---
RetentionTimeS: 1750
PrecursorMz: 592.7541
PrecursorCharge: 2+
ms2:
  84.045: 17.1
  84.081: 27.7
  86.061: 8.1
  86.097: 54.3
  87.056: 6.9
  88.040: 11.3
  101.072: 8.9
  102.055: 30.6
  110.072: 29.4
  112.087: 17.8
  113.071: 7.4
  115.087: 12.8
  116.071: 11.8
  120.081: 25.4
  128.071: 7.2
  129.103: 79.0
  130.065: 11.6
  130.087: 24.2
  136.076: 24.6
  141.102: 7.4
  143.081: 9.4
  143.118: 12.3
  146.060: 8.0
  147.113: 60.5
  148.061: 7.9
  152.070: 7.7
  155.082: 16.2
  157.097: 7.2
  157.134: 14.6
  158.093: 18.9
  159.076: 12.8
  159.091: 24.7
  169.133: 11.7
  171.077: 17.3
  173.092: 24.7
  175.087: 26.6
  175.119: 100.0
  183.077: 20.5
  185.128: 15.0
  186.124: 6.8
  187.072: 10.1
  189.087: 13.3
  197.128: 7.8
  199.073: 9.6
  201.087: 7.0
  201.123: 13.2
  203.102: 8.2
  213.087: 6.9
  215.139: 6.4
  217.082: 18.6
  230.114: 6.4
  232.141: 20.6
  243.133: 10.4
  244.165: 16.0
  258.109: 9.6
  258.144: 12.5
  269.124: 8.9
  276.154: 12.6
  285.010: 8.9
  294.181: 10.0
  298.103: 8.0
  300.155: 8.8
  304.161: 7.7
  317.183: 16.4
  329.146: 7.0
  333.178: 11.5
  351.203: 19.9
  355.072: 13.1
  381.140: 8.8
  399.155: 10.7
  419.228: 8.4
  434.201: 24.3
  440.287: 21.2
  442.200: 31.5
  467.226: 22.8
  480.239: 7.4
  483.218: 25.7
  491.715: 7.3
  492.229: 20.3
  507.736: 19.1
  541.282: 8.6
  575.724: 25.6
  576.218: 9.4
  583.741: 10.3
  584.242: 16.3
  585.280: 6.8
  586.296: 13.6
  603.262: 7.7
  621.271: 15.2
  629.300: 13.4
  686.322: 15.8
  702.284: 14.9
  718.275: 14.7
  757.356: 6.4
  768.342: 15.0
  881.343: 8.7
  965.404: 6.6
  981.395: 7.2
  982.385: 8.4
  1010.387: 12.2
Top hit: W[+15.9949]DREDYER [0.90]; else EADTFESEEK [0.10]
Mods: oxidation on W1
Elemental formula: C50H69N15O19
Explained intensity: 26%
Bonds covered: 5 of 7
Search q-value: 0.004
From protein: Large ribosomal subunit protein uL16 (rpl-10L, Q09533)
Stretches of unproven order: R3-D5
Annotated peaks, assuming the first: 84.045 E-H2O immonium, 88.040 D immonium, 102.055 E immonium, 112.087 R-NH3 immonium, 136.076 Y immonium, 158.093 y1-NH3, 159.091 W immonium, 175.087 a1, 175.119 y1, 304.161 y2, 434.201 y6^2, 467.226 y3, 491.715 y7^2, 583.741 precursor-H2O^2, 584.242 precursor-NH3^2, 718.275 b5, 881.343 b6, 965.404 y7-NH3, 982.385 a7, 1010.387 b7

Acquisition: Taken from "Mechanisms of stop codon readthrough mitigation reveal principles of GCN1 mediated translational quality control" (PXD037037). Species listed for the study: Caenorhabditis elegans and Homo sapiens. The proteins were cleaved with trypsin. Instrument and fragmentation method: Q Exactive HF, HCD.